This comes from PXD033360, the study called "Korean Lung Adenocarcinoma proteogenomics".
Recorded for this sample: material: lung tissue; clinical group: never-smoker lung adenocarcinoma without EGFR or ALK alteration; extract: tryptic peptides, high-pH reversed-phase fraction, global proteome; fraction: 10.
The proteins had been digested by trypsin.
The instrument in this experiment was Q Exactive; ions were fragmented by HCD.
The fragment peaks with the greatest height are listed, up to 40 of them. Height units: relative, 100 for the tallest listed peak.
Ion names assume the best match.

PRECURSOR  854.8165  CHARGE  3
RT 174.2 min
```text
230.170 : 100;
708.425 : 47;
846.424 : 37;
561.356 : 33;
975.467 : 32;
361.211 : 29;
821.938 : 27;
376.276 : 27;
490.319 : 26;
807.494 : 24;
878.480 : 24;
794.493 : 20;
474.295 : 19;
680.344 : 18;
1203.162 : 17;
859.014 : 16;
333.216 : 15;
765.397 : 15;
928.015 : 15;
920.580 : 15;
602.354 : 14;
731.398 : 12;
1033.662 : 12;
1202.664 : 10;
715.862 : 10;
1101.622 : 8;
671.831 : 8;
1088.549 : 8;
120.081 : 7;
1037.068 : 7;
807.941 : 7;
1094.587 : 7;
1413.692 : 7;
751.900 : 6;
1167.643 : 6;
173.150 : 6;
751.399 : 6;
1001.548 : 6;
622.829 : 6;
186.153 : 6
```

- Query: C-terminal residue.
  It is lysine (K).

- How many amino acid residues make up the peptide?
  Peptide length = 18 residues.

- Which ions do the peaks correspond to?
  376.28 [y1 +K(tmt)], 490.32 [y2 +N], 561.36 [y3 +A], 708.43 [y4 +F], 807.49 [y5 +V], 920.58 [y6 +L], 1033.66 [y7 +L], 794.49 [y12++], 859.01 [y13++ +E], 1101.62 [y17++], 361.21 [b1 +(tmt)-M], 474.30 [b2 +L], 602.35 [b3 +Q], 731.40 [b4 +E], 846.42 [b5 +D], 975.47 [b6 +E], 1088.55 [b7 +L], 622.83 [b8++ +R], 680.34 [b9++ +D], 715.86 [b10++ +A], 765.40 [b11++ +V], 821.94 [b12++ +L], 878.48 [b13++ +L], 928.02 [b14++ +V], 1001.55 [b15++ +F], 1037.07 [b16++ +A], 671.83 [b9-NH3++], 1413.69 [b10-NH3], 333.22 [a1], 120.08 [imm. F], 230.17 [whole tag]

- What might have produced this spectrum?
  1) (tmt)-MLQEDELRDAVLLVFANK(tmt)	confident, 99%

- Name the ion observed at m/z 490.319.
  The signal at m/z 490.319 is annotated y2: the last 2 residues (NK), charge 1+.

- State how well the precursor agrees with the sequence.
  The calculated value is m/z 854.8170, and the resulting error is -0.6 ppm.

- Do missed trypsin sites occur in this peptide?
  1 found, after R8.